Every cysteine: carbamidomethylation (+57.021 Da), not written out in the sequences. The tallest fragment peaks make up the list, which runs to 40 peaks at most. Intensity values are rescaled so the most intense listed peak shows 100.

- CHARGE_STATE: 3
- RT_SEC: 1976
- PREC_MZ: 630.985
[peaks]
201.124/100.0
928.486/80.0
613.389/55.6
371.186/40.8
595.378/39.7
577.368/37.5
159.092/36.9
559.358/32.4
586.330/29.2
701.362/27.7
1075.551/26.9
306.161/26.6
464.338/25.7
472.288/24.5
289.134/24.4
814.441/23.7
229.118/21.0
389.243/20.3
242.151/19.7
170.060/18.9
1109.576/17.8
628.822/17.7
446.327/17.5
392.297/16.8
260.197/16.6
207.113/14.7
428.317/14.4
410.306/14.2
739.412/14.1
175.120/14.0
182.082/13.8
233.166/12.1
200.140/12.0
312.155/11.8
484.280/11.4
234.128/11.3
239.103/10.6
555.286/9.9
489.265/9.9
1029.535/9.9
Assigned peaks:
mz,ion
201.124,a2
229.118,b2
312.155,b3-H2O
489.265,y4
555.286,y10++
628.822,y11++
739.412,y6
1109.576,y10
Putative peptide: DLTASFFGNAQHIENVK
How sure: very likely, 90%
Mods: none | Calculated mass: 1889.9272 Da

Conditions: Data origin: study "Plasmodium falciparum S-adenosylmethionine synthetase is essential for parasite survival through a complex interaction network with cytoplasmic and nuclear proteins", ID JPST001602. The sample: organism: Plasmodium falciparum; strain: NF54; extract: streptavidin pull-down of biotinylated proteins; method: nanoLC-MS/MS Orbitrap Exploris 480 DDA positive mode. The enzyme used for digestion was trypsin. Peptides were fragmented with HCD.